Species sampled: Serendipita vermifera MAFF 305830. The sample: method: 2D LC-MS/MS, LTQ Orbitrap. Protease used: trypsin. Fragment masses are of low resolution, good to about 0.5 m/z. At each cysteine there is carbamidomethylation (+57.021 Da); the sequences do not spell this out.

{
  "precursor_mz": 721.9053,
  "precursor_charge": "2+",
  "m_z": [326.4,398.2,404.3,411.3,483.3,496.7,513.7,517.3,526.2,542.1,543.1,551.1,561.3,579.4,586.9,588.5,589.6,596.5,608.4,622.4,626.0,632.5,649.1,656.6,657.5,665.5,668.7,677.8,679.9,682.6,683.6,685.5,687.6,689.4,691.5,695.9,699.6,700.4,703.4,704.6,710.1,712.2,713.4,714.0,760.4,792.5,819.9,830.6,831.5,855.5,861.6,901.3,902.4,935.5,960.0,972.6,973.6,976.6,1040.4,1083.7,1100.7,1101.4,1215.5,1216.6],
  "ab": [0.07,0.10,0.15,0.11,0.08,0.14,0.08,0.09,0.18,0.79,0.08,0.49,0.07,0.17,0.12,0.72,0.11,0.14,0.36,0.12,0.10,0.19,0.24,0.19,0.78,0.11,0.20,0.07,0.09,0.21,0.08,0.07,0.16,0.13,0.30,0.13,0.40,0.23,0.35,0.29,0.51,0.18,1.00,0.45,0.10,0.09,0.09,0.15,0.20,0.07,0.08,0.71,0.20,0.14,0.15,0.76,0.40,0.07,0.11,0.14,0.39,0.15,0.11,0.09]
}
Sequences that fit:
* NLDQAAIEALTKR 99%
Mods: none
Molecular formula: C61H107N19O21
Calculated monoisotopic mass: 1441.7889 Da
Precursor error: +5.0 ppm
Intensity explained: 46%
Bond coverage: 8 of 12
Observed mass: 1441.796 Da
Order not fixed by the main ion series: N1-L2, I7-E8, T11-R13
Peaks accounted for:
m/z 404.3: y3
m/z 517.3: y4
m/z 588.5: y5
m/z 830.6: y7
m/z 901.3: y8
m/z 972.6: y9
m/z 1100.7: y10
m/z 551.1: y10++
m/z 1215.5: y11
m/z 608.4: y11++
m/z 542.1: b5
m/z 855.5: b8
m/z 1083.7: y10-NH3
m/z 326.4: b3-NH3
m/z 713.4: prec-H2O++
m/z 543.1: b5 isotope
m/z 589.6: y5 isotope
m/z 902.4: y8 isotope
m/z 973.6: y9 isotope
m/z 1216.6: y11 isotope